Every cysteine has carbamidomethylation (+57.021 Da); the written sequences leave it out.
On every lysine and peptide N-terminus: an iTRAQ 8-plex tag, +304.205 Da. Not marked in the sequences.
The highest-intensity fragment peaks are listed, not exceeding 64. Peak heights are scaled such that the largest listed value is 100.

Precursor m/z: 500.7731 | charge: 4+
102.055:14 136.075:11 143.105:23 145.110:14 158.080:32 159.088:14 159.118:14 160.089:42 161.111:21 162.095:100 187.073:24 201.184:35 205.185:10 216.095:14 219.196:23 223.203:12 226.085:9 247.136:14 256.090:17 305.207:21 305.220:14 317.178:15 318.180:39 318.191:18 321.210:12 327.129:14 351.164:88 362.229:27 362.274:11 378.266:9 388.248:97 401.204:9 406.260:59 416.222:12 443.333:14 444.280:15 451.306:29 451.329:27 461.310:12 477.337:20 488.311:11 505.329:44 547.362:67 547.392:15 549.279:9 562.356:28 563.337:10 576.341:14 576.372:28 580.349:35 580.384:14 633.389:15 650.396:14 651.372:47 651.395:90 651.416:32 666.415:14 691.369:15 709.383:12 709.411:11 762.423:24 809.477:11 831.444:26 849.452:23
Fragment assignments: 102.055 [Imm-E], 378.266 [a1], 406.260 [b1], 477.337 [a2], 505.329 [b2], 562.356 [y2-H2O], 563.337 [y2-NH3], 576.372 [b3], 633.389 [b4], 709.411 [y3], 762.423 [b5], 831.444 [b6-H2O], 849.452 [b6]
Matches: {"TVAGESVQNTEEK": "99%"}
Modified residues: only the fixed ones
Molecular formula: C70[13C]14H142N22[15N]2O31
Calculated mass: 1999.0683 Da
Error: -2.5 ppm
Bond coverage: 7 of 12
Protein match: Immunoglobulin V-set domain-containing protein (PILRA, A0ABI7WDM2)
Protein's organism: Felis catus
Observed mass: 1999.063 Da
Order not shown by the fragments: V7-T10, E11-K13

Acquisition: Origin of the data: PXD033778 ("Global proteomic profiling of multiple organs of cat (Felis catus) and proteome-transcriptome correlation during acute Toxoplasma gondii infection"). Taxon: Felis catus. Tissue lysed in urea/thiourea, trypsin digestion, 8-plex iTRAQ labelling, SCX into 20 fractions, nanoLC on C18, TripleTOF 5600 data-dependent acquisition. Sample conditions: time: 7 days post-infection. Digestion enzyme: trypsin. Note that the instrument was TripleTOF 5600.